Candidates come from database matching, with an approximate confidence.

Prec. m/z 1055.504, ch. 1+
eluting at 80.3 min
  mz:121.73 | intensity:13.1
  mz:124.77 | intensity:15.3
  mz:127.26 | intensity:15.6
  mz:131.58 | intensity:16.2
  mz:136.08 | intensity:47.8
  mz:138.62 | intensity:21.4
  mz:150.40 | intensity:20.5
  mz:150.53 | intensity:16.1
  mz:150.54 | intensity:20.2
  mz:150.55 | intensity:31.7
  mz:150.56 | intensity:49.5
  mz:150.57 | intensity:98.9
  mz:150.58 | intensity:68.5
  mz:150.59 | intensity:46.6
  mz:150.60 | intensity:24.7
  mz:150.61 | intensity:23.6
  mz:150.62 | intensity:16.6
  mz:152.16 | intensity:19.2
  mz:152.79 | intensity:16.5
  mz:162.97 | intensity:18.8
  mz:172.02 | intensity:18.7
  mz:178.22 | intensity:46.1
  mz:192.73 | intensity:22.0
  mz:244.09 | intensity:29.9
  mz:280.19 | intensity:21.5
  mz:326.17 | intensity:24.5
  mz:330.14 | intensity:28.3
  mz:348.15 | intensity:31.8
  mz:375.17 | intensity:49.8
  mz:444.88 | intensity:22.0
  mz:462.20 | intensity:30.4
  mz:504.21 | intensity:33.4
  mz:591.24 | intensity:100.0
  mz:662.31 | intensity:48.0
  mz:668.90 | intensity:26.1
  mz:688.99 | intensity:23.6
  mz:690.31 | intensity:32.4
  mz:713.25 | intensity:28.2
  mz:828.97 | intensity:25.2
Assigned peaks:
348.15  b(3)
462.20  b(4)
591.24  b(5)
690.31  b(6)
662.31  a(6)
136.08  immonium Y
Possible peptides: {"SPYNEVLSF": "95%"}
PTMs: none; Calculated mass: 1054.4971 Da; Intensity explained: 23%; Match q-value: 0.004; Order not fixed by the main ion series: S1-Y3, L7-F9

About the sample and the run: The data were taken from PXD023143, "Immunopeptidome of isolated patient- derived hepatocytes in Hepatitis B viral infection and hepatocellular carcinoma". Sample: Homo sapiens. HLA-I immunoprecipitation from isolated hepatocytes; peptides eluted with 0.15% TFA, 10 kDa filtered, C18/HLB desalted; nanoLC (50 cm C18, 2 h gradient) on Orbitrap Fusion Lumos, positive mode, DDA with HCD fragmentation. Sample conditions: extract: HLA-I bound peptides (immunoprecipitation). The peptides went into the measurement without being digested by a protease. The fragmentation method was HCD, and the measurements were made on Orbitrap Fusion Lumos.